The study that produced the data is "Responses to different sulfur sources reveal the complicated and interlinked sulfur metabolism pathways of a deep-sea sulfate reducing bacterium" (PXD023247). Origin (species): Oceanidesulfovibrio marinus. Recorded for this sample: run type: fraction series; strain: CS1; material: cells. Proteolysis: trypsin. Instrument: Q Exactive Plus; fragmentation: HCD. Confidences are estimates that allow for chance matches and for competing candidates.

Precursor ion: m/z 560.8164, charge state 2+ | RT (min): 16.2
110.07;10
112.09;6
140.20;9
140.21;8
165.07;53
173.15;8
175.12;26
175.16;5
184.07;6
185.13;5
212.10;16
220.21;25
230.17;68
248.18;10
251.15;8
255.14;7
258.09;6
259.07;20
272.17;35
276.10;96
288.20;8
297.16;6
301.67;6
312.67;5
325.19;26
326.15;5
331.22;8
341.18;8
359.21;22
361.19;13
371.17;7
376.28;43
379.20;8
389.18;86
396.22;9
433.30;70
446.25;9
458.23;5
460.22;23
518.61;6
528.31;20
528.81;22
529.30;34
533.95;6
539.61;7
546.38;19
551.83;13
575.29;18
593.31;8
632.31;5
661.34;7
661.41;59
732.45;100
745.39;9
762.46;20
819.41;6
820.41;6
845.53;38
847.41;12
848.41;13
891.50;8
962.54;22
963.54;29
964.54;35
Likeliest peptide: M(ox)QIAVEGK(tmt)
Est. probability: 99%
Close rivals: none found
Modifications: oxidation on M1 and a TMT 6/10/11-plex tag on K8; Precursor error: +1.9 ppm; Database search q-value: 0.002; Protein match: Threonine--tRNA ligase (thrS, A0ABX6NJM7); Residues: 1-8; Species: Oceanidesulfovibrio marinus; Observed mass: 1119.618 Da
Fragment matches:
732.45 y_5
276.10 b_2
389.18 b_3
433.30 y_2
230.17 whole tag
661.41 y_4
376.28 y_1
845.53 y_6
325.19 b_3-CH4SO
460.22 b_4
259.07 b_2-NH3
212.10 b_2-CH4SO
361.19 a_3
396.22 b_4-CH4SO
371.17 b_3-H2O
258.09 b_2-H2O
185.13 IA internal